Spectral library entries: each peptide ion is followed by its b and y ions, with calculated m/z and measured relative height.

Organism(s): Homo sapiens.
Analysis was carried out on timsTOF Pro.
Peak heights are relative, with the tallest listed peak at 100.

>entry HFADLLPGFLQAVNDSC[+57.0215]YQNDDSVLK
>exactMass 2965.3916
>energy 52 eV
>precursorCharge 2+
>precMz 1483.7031
Ion m/z	Height	Ion
446.297	100.0	y_4
471.199	31.7	b_4
584.283	76.2	b_5
697.367	79.3	b_6
790.394	15.9	y_7
794.420	76.2	b_7
998.509	60.3	b_9
1111.594	87.3	b_10
1328.579	44.4	y_11
1638.828	69.8	b_15

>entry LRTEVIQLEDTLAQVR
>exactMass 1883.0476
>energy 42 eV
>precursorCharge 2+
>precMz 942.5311
Ion m/z	Height	Ion
371.240	76.9	b_3
473.283	63.7	y_4
500.283	48.3	b_4
599.351	54.9	b_5
687.415	45.0	y_6
712.435	56.1	b_6
802.442	24.2	y_7
840.494	100.0	b_7
931.484	29.7	y_8
1044.568	40.6	y_9
1172.627	49.4	y_10
1197.647	25.3	b_10

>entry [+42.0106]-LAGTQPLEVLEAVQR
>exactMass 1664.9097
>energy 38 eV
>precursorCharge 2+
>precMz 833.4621
Ion m/z	Height	Ion
284.160	58.7	b_3
303.178	45.9	y_2
385.208	20.2	b_4
402.246	48.6	y_3
473.283	45.9	y_4
513.267	100.0	b_5
602.326	93.6	y_5
610.320	72.5	b_6
715.410	59.6	y_6
814.478	27.5	y_7
852.446	77.1	b_8
943.521	25.7	y_8
951.515	41.3	b_9
1056.605	49.5	y_9
1153.658	37.6	y_10
1264.678	49.5	b_12
1281.716	33.0	y_11

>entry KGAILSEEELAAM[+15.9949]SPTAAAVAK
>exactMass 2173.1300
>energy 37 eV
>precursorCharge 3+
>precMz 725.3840
Ion m/z	Height	Ion
257.161	19.4	b_3
364.719	21.9	y_8++
370.245	13.9	b_4
388.255	19.7	y_4
414.727	26.4	b_8++
459.293	14.2	y_5
479.248	24.5	b_9++
481.752	18.1	y_10++
483.329	21.9	b_5
517.271	25.5	y_11++
530.330	21.6	y_6
535.790	38.4	b_10++
570.361	13.5	b_6
571.309	10.3	b_11++
606.827	25.5	b_12++
609.332	13.9	y_13++
631.377	15.8	y_7
699.404	25.5	b_7
723.861	10.6	b_14++
728.430	65.5	y_8
772.387	13.9	b_15++
815.462	100.0	y_9
822.911	13.9	b_16++
828.446	29.3	b_8
957.489	33.9	b_9
959.496	15.5	y_19++
962.498	17.4	y_10
1033.535	7.4	y_11
1070.573	19.0	b_10
1104.572	11.0	y_12
1141.610	11.6	b_11
1212.647	15.8	b_12
1359.682	8.4	b_13

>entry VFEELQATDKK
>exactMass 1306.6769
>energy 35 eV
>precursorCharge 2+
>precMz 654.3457
Ion m/z	Height	Ion
247.144	6.9	b_2
275.208	30.3	y_2
376.187	49.7	b_3
390.235	60.7	y_3
491.282	39.3	y_4
505.229	39.3	b_4
562.320	40.0	y_5
618.313	18.6	b_5
690.378	55.2	y_6
746.372	38.6	b_6
803.462	39.3	y_7
918.457	31.0	b_8
932.505	25.5	y_8
1061.547	100.0	y_9
1208.616	35.2	y_10

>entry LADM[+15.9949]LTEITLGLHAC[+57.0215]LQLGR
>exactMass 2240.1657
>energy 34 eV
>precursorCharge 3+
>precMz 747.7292
Ion m/z	Height	Ion
300.155	30.9	b_3
473.283	40.1	y_4
562.803	63.1	y_10++
669.869	54.0	y_12++
748.395	100.0	b_14++
790.365	29.0	b_7
884.952	40.1	b_16++
897.998	68.4	y_16++
954.494	15.8	y_8
971.516	21.7	y_17++
1004.497	17.1	b_9
1029.030	16.4	y_18++
1064.548	51.3	y_19++

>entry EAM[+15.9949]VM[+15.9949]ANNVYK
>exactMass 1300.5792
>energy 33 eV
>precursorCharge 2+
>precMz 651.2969
Ion m/z	Height	Ion
310.176	66.3	y_2
348.122	10.9	b_3
409.245	29.3	y_3
637.330	55.4	y_5
708.367	100.0	y_6
855.403	35.9	y_7
954.471	69.6	y_8
1101.507	42.4	y_9
1172.544	50.0	y_10

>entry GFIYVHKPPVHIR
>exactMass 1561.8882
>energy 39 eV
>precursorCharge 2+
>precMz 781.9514
Ion m/z	Height	Ion
288.203	79.1	y_2
318.181	56.4	b_3
425.262	51.6	y_3
481.245	46.0	b_4
524.330	43.6	y_4
580.313	47.6	b_5
621.383	42.7	y_5
717.372	44.4	b_6
718.436	100.0	y_6
845.467	22.6	b_7
846.531	38.7	y_7
942.520	23.4	b_8
983.590	50.8	y_8
1082.658	26.6	y_9
1245.721	8.9	y_10

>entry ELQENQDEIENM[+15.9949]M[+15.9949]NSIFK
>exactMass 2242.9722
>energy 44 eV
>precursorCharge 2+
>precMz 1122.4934
Ion m/z	Height	Ion
294.181	66.1	y_2
371.193	29.3	b_3
407.265	92.7	y_3
494.297	60.5	y_4
500.235	45.9	b_4
608.340	40.4	y_5
614.278	69.7	b_5
742.337	69.7	b_6
755.376	68.8	y_6
857.364	57.8	b_7
902.411	20.2	y_7
986.406	35.8	b_8
1016.454	55.0	y_8
1099.490	40.4	b_9
1145.497	100.0	y_9
1228.533	48.6	b_10
1258.581	33.9	y_10
1342.576	41.3	b_11
1387.623	23.9	y_11
1489.611	24.8	b_12

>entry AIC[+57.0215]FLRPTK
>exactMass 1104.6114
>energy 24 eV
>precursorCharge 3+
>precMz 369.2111
Ion m/z	Height	Ion
248.160	25.2	y_2
345.213	41.1	y_3
381.237	84.1	y_6++
461.252	57.0	y_7++
501.314	58.9	y_4
614.398	100.0	y_5
761.467	71.0	y_6
921.497	62.6	y_7

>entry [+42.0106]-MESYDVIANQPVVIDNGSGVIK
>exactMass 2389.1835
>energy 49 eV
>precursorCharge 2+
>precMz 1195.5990
Ion m/z	Height	Ion
303.101	57.1	b_2
390.133	41.8	b_3
503.319	25.5	y_5
553.196	30.6	b_4
560.340	51.0	y_6
668.223	58.2	b_5
674.383	30.6	y_7
767.292	100.0	b_6
789.410	50.0	y_8
880.376	58.2	b_7
902.494	42.8	y_9
951.413	23.5	b_8
1001.563	73.5	y_10
1193.514	42.8	b_10
1197.684	61.2	y_12
1325.742	21.4	y_13
1510.822	12.2	y_15
1623.906	27.5	y_16